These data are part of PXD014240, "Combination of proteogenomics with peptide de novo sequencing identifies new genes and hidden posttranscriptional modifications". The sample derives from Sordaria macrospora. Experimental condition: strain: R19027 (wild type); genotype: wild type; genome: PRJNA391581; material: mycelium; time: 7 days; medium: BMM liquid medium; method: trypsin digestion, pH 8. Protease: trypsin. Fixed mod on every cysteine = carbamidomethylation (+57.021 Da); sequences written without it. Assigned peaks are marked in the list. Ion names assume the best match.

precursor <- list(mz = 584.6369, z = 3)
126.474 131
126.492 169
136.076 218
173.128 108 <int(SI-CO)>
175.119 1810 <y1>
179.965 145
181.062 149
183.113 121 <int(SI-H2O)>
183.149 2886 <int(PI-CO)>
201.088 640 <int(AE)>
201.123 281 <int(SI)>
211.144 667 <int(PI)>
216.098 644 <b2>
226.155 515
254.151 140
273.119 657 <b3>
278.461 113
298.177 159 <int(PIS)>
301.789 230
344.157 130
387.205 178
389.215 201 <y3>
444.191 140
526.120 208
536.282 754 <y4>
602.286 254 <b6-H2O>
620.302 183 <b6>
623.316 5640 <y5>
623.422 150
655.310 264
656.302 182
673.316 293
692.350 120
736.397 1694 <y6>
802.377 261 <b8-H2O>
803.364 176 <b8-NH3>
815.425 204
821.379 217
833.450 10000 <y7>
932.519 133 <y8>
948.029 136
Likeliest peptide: SQGFSIAEVPISFVDR
Conf.: very high, 99%
Modified residues: none; Mass error: -0.1 ppm; Share of listed intensity explained: 87%; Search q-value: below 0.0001; Organism: Sordaria macrospora; Neutral mass: 1750.889 Da